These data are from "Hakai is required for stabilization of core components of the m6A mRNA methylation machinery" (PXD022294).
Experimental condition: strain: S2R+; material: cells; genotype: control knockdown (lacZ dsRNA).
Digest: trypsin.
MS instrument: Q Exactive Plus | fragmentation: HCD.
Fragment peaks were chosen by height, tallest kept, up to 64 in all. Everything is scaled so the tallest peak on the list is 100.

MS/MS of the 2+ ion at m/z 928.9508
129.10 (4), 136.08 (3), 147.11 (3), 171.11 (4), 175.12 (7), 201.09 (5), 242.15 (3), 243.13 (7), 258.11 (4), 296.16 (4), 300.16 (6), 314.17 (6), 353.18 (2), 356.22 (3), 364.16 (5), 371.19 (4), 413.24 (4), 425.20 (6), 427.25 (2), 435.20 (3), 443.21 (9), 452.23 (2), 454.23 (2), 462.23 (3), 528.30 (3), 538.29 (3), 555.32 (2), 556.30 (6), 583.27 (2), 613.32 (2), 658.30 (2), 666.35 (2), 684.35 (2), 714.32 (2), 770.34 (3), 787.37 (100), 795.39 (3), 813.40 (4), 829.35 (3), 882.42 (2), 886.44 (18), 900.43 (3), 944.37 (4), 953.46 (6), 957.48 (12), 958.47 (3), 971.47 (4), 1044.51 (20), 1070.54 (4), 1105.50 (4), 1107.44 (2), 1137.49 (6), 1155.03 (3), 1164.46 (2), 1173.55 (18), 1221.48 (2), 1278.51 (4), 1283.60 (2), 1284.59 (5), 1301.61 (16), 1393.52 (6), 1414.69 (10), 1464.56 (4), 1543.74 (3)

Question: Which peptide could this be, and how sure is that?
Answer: {"EALELQESAVPNNSAER": 0.99}

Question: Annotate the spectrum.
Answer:
m/z 171.11: internal AV
m/z 175.12: y1
m/z 201.09: b2
m/z 242.15: internal LQ
m/z 243.13: internal LE
m/z 258.11: internal QE
m/z 296.16: b3-H2O
m/z 314.17: b3
m/z 353.18: internal ELQ-H2O
m/z 356.22: internal LEL
m/z 371.19: internal ELQ
m/z 425.20: b4-H2O
m/z 427.25: internal ALEL
m/z 443.21: b4
m/z 462.23: y4
m/z 528.30: a5
m/z 538.29: b5-H2O
m/z 556.30: b5
m/z 666.35: b6-H2O
m/z 684.35: b6
m/z 770.34: y7-NH3
m/z 787.37: y7
m/z 795.39: b7-H2O
m/z 813.40: b7
m/z 882.42: b8-H2O
m/z 886.44: y8
m/z 900.43: b8
m/z 953.46: b9-H2O
m/z 957.48: y9
m/z 971.47: b9
m/z 1044.51: y10
m/z 1070.54: b10
m/z 1173.55: y11
m/z 1283.60: y12-H2O
m/z 1284.59: y12-NH3
m/z 1301.61: y12
m/z 1414.69: y13
m/z 1543.74: y14

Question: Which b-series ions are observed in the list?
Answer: b2, b3, b4, b5, b6, b7, b8, b9 and b10.

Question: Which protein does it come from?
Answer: Dynein heavy chain, cytoplasmic (Dhc64C, P37276), residues 1292 to 1308.

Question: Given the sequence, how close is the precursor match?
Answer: We calculate m/z 928.9529, so the error is -2.2 ppm.